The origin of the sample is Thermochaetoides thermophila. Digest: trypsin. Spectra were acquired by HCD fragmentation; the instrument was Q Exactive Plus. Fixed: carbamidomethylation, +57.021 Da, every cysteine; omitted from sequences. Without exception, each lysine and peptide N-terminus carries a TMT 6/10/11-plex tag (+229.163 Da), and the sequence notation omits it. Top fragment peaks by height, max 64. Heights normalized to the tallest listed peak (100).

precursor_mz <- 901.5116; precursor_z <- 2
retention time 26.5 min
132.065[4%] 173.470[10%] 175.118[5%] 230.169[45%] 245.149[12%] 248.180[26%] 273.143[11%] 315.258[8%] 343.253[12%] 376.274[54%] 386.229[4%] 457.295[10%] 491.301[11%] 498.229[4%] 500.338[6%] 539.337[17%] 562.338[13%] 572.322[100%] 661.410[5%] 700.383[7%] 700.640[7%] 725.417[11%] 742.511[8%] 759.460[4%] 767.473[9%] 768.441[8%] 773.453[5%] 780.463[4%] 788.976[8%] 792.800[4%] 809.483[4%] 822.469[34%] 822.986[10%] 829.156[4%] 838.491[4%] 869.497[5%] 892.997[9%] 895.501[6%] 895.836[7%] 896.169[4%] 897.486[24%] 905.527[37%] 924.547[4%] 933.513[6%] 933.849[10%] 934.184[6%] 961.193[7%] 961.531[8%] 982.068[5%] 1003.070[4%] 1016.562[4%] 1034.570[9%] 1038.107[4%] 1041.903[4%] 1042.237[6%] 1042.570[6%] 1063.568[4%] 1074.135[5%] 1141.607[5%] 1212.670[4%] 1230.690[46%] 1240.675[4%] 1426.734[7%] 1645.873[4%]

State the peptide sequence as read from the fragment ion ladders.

The precursor has m/z 901.5116 and charge 2+, which gives a neutral mass of 1801.009 Da.

y ladder as read from the C-terminus, with water plus a proton (19.018) as the base:
y1 376.274: +357.256 = K(+229.16)
y2 491.301: +115.027 = D
y3 562.338: +71.037 = A
y4 661.410: +99.072 = V
y6 905.527: +244.117 = possibly F + P, or L/I + M
y7 1034.570: +129.043 = E
y9 1230.690: +196.120 = possibly P + V
Subtract the last y ion from the whole peptide (MH+): 571.33 = possibly R + W, after taking off the terminal +229.16

b series, read from the N-terminus, starting from a proton (1.007):
b1 343.253: +342.246 = L/I with the terminal +229.16
b2 457.295: +114.042 = N
b3 572.322: +115.027 = D
b5 768.441: +196.119 = possibly P + V
b6 897.486: +129.045 = E
b8 1141.607: +244.121 = possibly F + P, or L/I + M
b9 1240.675: +99.068 = V
b11 1426.734: +186.059 = possibly A + D, or E + G
From the last b ion up to MH+ less water: 357.27 = K(+229.16)

Result: LND<196.119>E<244.121>VADK, incomplete where a mass is shown. Mass does not tell L from I, so L stands for either.

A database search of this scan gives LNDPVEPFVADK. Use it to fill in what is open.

196.119: PV, 196.121 by calculation
244.121: PF, 244.121 by calculation
Peptide mass: 1801.003 Da (calculated).

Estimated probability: 90%
Fragment annotation: 230.169: cleaved tag | 315.258: a1 | 343.253: b1 | 376.274: y1 | 457.295: b2 | 491.301: y2 | 562.338: y3 | 572.322: b3 | 661.410: y4 | 768.441: b5 | 869.497: a6 | 892.997: parent-NH3 2+ | 897.486: b6 | 905.527: y6 | 1016.562: y7-H2O | 1034.570: y7 | 1141.607: b8 | 1212.670: y9-H2O | 1230.690: y9 | 1240.675: b9 | 1426.734: b11